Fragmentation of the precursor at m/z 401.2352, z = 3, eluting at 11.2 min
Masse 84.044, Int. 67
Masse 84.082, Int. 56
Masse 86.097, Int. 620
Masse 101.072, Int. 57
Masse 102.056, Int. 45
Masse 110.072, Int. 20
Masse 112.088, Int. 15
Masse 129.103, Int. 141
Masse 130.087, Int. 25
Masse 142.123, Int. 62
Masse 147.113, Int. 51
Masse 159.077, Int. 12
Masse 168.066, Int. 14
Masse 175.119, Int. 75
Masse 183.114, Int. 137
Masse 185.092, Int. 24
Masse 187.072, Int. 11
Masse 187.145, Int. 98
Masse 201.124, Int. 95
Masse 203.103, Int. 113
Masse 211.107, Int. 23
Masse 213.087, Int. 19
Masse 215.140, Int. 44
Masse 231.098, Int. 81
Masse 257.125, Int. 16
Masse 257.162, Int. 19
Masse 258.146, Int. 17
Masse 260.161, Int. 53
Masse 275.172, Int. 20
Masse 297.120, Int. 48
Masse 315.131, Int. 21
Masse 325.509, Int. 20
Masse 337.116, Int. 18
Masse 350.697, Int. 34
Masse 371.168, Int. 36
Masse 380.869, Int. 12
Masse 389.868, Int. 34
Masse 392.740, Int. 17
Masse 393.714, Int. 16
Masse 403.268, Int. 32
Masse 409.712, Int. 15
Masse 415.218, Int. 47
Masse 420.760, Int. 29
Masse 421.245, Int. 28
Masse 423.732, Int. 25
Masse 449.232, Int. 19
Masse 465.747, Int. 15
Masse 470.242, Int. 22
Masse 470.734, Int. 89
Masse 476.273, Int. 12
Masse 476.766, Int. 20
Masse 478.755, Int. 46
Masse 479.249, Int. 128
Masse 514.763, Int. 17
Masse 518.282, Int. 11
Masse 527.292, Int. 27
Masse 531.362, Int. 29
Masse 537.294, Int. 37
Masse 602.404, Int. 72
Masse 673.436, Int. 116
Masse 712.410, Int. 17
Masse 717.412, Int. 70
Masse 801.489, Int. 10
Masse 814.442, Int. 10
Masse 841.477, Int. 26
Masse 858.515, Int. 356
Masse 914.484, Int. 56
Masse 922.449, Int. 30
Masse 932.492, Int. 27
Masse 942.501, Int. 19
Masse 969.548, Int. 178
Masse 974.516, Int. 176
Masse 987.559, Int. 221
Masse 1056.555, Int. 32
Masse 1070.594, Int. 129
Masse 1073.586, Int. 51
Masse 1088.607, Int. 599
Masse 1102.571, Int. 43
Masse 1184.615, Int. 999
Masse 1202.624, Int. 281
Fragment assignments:
147.113	y1
275.172	y2
403.268	y3
531.362	y4
602.404	y5
673.436	y6
801.489	y7
858.515	y8
987.559	y9
1088.607	y10
215.140	b2
129.103	y1-H2O
130.087	y1-NH3
257.162	y2-H2O
258.146	y2-NH3
392.740	y7-NH3++
421.245	y8-NH3++
969.548	y9-H2O
1070.594	y10-H2O
187.145	a2
159.077	int. EG-CO
187.072	int. EG
203.103	int. TE-CO
213.087	int. TE-H2O
231.098	int. TE
257.125	int. GQA
297.120	int. EGQ-H2O
315.131	int. EGQ
84.044	immonium E-H2O
84.082	immonium K-NH3
86.097	immonium L/I
101.072	immonium Q
102.056	immonium E
Possible identities:
  ITEGQAAKKQK 99%
Elemental formula: C51H92N16O17 | Calculated monoisotopic mass: 1200.6826 Da | Mass error: +0.9 ppm | Share of listed intensity explained: 52% | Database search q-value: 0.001 | Source protein: tRNA-splicing endonuclease subunit Sen34 (TSEN34, Q9BSV6) | Position in protein: 116-126 | Taxon: Homo sapiens | Neutral mass: 1200.684 Da

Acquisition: The analysed material came from Homo sapiens. Conditions of this sample: extract: MHC class I immunoprecipitated peptides. These are peptides measured without any protease digest. MS instrument: orbitrap.